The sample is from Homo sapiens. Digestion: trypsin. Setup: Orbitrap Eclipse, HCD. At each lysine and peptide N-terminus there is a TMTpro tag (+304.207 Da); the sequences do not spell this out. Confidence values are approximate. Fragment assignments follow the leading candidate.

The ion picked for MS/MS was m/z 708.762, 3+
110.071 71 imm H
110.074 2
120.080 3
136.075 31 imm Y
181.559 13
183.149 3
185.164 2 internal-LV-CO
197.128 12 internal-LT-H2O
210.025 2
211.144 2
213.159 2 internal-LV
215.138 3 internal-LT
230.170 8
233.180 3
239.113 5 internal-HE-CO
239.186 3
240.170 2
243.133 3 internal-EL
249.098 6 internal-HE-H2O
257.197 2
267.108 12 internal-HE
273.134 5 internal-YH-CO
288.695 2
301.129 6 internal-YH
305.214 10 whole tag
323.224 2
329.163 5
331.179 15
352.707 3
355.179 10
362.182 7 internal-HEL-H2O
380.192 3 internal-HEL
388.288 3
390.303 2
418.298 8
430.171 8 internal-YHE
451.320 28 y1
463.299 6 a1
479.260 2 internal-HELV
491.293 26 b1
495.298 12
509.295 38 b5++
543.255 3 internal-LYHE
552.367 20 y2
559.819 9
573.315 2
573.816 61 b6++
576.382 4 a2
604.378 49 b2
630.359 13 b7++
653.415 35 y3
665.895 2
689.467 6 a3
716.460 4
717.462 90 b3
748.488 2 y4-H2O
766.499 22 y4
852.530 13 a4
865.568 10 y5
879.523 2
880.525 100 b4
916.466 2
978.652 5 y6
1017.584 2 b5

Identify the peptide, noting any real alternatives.
1. WLLYHELVLTTK [99%]

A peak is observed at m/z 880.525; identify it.
The peak at m/z 880.525 belongs to b4, i.e. the first 4 residues (WLLY), charge 1+.

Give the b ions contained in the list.
b1, b2, b3, b4, b5, b6 and b7.

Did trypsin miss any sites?
Missed sites: 0.